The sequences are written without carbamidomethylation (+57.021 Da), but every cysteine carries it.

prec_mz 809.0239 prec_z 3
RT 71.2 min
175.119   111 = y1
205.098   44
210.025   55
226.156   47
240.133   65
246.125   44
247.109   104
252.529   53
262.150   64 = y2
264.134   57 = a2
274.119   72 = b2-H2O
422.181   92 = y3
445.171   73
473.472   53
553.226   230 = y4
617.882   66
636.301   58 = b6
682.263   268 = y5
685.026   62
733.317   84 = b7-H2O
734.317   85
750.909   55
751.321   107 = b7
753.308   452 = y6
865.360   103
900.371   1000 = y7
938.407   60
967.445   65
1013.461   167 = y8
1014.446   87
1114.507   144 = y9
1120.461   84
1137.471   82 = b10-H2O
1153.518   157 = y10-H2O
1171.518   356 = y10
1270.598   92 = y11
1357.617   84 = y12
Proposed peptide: QYSTGVDMWSVGTIFAEMCSR (confidence 0.99)
PTMs: only the fixed ones; Elemental formula: C104H157N27O34S3; Theoretical neutral mass: 2424.0548 Da; Error: -2.0 ppm; Intensity explained: 75%; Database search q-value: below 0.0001; Protein: Cyclin-dependent kinase 1 (FUG_LOCUS397463, A0A4U9ERW7); Position in protein: 200-220

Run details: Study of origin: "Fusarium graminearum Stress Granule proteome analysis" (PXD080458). The sample material stems from Fusarium graminearum. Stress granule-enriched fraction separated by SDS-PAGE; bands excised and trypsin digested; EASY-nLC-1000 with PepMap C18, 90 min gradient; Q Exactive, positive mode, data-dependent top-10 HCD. Recorded for this sample: extract: stress granule-enriched fraction. The sample was digested using trypsin. Mass spectrometer: Q Exactive.